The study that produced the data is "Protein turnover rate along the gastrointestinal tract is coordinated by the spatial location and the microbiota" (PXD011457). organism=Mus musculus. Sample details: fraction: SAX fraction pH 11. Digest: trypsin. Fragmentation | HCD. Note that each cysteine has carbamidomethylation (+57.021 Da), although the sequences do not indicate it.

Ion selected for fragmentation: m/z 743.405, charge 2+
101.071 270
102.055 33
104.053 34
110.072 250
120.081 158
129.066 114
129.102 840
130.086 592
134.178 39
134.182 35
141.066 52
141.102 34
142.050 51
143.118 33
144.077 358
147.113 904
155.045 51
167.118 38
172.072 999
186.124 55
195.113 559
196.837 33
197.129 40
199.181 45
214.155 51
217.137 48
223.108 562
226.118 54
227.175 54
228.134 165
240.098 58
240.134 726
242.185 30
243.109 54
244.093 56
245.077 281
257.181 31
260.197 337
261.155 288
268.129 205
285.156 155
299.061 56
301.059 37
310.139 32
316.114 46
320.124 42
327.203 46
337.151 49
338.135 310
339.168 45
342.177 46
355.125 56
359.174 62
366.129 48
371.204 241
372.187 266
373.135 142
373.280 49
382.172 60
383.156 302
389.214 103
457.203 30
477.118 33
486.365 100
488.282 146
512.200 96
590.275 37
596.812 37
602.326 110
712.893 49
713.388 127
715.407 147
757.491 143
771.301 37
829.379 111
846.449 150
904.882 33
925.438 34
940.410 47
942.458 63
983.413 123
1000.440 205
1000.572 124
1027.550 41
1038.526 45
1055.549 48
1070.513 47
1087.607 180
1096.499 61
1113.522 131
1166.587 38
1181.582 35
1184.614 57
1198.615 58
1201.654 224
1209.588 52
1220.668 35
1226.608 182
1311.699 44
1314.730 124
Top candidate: [+43.0058]-QLNSGADRDLLIK
Conf.: moderate
Next best: none in contention
Measured neutral mass: 1484.795 Da
Fragment annotation:
- immonium Q, 101.07
- y1-H2O+, 129.10
- y1-NH3+, 130.09
- a1+, 144.08
- y1+, 147.11
- b1+, 172.07
- y2-H2O+, 242.19
- int(GAD), 244.09
- y2+, 260.20
- b2-NH3+, 268.13
- b2+, 285.16
- a3+, 371.20
- int(LNSG), 372.19
- y3+, 373.28
- b3-NH3+, 382.17
- y4+, 486.37
- y6+, 757.49
- b9-NH3+, 983.41
- b9+, 1000.44
- y9+, 1000.57
- y10+, 1087.61
- b10-NH3+, 1096.50
- b10+, 1113.52
- y11-NH3+, 1184.61
- a11+, 1198.62
- y11+, 1201.65
- b11-NH3+, 1209.59
- b11+, 1226.61
- y12+, 1314.73